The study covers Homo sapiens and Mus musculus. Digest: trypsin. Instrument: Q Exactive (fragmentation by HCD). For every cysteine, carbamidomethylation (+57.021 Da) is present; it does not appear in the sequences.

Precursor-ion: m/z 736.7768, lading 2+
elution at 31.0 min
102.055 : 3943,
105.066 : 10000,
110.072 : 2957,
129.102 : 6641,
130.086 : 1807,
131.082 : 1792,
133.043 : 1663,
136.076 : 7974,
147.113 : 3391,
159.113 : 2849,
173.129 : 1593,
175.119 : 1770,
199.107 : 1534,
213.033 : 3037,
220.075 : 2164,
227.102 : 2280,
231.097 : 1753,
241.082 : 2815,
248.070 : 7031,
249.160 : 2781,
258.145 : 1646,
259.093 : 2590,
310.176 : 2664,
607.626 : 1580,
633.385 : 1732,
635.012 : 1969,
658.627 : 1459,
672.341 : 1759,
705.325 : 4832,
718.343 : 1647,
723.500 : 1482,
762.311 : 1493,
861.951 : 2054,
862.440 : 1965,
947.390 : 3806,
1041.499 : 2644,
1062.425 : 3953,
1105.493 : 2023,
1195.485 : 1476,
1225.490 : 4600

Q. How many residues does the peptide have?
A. 11 residues.

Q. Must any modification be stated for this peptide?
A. The answer is no.

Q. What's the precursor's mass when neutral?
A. The expression (m/z − 1.00728) × 2 evaluates to 1471.539 Da.

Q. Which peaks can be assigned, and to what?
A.
* 136.076 = imm(Y)
* 248.070 = b2
* 129.102 = y1-18
* 1225.490 = y9
* 1062.425 = y8
* 102.055 = imm(E)
* 947.390 = y7
* 147.113 = y1
* 310.176 = y2
* 220.075 = a2
* 130.086 = y1-17
* 133.043 = imm(C(cam))
* 762.311 = y5

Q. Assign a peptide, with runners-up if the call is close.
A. SCYDGQCYEYK - 99%

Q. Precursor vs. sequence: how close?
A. The calculated value is m/z 736.7765, and the resulting error is +0.4 ppm.

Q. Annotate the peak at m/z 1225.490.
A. You are looking at y9 at m/z 1225.490, which corresponds to the last 9 residues (YDGQCYEYK), charge 1+.

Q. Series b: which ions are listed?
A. b2.

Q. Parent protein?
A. Thrombospondin type-1 domain-containing protein 7A (THSD7A, Q9UPZ6, Homo sapiens), residues 1468 to 1478.